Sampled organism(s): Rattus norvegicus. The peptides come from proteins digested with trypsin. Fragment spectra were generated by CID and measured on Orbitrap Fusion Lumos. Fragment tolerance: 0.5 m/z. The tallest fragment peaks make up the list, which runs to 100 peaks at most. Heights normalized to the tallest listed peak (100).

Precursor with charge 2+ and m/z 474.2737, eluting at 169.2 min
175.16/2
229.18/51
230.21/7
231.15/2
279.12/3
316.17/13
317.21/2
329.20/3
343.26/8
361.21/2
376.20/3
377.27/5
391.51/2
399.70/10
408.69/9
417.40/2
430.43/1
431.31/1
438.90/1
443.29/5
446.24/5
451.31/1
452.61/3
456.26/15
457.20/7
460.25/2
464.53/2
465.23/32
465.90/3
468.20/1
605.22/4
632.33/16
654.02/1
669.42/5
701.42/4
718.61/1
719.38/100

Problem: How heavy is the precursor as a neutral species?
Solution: 946.533 Da, which is the difference m/z − 1.00728 multiplied by 2.

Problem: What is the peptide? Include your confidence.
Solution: [+229.1629]-IMGTSPL, 95%

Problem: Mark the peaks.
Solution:
229.18  y2
316.17  y3
343.26  b1
446.24  a2
456.26  b2-H2O or y5-H2O
465.23  precursor-H2O++
605.22  y6
632.33  b4
701.42  b5-H2O
719.38  b5

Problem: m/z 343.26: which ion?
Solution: Ion: b1. m/z: 343.26. Corresponds to the first residue (I), charge 1+.

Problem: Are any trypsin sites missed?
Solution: None present.

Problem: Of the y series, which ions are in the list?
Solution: y2, y3 and y6.

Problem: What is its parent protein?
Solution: Carbamoyl-phosphate synthase [ammonia], mitochondrial (Cps1, P07756), residues 1075 to 1081.